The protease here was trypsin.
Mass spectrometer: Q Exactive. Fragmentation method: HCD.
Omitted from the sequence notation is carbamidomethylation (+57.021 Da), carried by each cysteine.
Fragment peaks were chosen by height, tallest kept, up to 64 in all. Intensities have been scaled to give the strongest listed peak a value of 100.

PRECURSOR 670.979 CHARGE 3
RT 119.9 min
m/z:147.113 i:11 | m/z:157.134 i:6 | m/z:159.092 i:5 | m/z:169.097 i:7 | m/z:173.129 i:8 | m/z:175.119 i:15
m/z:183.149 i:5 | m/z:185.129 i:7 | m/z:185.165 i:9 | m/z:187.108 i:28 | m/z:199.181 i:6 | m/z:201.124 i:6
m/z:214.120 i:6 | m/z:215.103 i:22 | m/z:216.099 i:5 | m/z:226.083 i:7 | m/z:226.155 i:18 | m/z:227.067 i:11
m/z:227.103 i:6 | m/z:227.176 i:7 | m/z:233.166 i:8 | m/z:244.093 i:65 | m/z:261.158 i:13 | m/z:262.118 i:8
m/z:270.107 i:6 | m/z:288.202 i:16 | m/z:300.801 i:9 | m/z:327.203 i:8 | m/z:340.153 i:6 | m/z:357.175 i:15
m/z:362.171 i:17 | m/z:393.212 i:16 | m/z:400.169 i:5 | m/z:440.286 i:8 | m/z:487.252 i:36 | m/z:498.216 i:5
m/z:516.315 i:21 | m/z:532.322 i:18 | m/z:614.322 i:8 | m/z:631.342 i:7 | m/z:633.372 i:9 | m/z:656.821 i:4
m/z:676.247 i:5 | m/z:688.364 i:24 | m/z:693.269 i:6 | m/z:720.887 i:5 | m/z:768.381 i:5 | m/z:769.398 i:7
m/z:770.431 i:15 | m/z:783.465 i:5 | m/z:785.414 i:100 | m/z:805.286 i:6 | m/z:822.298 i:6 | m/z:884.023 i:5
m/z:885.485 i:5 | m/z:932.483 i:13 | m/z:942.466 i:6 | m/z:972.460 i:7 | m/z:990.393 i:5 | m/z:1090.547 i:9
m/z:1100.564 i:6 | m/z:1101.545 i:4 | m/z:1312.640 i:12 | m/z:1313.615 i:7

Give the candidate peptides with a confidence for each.
1. FNADNMEVSAFPGDVEIR	99%

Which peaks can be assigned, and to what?
175.119: y1
262.118: b2
270.107: int. PGD
288.202: y2
393.212: y7^2+
498.216: int. PGDVE
516.315: y4
614.322: y5-NH3
631.342: y5
676.247: b6-NH3
688.364: y6
693.269: b6
768.381: y7-NH3
785.414: y7
805.286: b7-NH3
822.298: b7
932.483: y8
990.393: b9-H2O
1090.547: y10

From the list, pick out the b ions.
b2, b6 and b7.

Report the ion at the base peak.
Identity of m/z 785.414: y7 - the last 7 residues (PGDVEIR), charge 1+.

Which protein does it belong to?
Xylulose kinase (Xylb, Q3MIF4), residues 392 to 409.

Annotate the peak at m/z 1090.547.
Peak m/z 1090.547 -> y10: the last 10 residues (SAFPGDVEIR), charge 1+.